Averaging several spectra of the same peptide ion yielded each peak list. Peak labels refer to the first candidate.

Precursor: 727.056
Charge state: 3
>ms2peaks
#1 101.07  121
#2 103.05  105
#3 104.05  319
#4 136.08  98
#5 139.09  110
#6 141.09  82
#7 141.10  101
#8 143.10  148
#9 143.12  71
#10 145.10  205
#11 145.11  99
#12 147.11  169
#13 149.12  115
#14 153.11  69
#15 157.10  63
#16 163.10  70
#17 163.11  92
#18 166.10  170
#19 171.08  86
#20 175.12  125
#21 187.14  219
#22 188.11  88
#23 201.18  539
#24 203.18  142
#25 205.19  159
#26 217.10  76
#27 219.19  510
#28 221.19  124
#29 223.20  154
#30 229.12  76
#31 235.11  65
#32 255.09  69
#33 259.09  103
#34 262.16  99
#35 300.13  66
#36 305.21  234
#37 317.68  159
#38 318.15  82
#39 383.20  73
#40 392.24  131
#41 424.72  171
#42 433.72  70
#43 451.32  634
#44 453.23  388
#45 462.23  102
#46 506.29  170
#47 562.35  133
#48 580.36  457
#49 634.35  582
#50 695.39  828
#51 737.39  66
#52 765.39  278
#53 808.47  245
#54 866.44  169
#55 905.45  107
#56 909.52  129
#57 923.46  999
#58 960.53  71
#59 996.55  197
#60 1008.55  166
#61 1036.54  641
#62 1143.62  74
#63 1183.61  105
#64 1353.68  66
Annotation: 101.07 imm(Q), 104.05 imm(M), 217.10 internal FS-H2O, 229.12 internal ID, 235.11 internal FS, 305.21 whole tag, 392.24 b1, 451.32 y1, 506.29 b2, 562.35 y2-H2O, 580.36 y2, 634.35 b3, 695.39 y3, 737.39 a4, 765.39 b4, 808.47 y4, 866.44 b5, 905.45 b6-H2O, 909.52 y5, 923.46 b6, 996.55 y6, 1008.55 a7, 1036.54 b7, 1143.62 y7, 1183.61 b8, 1353.68 b10-H2O
Likeliest peptide: (itraq8)-SNQMTGLFSTIDEK(itraq8)
Confidence: firm, 99%
Could also be: none found
Chemical formula: C80[13C]14H155N23[15N]2O31S | Theoretical neutral mass: 2178.1452 Da | Cleavages seen: 13 of 13 | Protein: Inhibitor of vertebrate lysozyme (ivy, P0AD59) | Residues: 103-116

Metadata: The biological material was derived from Escherichia coli. MS/MS fragmentation: HCD.